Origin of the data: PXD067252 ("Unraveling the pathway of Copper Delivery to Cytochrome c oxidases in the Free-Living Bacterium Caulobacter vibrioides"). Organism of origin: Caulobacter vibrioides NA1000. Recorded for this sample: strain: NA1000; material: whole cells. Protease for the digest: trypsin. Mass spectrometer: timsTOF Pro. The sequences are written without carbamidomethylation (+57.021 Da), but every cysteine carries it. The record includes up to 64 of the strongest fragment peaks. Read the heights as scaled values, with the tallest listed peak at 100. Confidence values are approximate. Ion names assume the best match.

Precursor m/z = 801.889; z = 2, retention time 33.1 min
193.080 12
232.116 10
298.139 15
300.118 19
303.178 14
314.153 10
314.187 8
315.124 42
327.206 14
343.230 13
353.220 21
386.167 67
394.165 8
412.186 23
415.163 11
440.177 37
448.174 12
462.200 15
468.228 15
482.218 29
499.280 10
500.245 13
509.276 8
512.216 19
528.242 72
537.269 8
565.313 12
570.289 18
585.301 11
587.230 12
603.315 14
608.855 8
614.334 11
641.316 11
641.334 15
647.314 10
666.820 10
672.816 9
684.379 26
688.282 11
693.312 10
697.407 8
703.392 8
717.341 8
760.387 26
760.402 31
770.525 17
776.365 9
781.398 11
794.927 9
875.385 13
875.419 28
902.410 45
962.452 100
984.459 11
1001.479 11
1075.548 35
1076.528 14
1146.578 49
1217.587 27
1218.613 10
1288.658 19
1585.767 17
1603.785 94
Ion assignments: 303.18: y2, 647.31: y5, 760.40: y6, 875.42: y7, 962.45: y8, 1075.55: y9, 1146.58: y10, 1288.66: y12, 315.12: b3, 386.17: b4, 528.24: b6, 641.33: b7, 440.18: b5-NH3, 500.25: a6, 327.21: int AAAL
Candidate peptides:
#1 NEAAAALSDIENTQR, probability 99%
Mods: none
Theoretical neutral mass: 1601.7645 Da
Explained intensity: 42%
Protein: Uncharacterized protein (CCNA_00113, A0A0H3C590)
Observed mass: 1601.763 Da
Stretches of unproven order: N1-A3, E11-T13, Q14-R15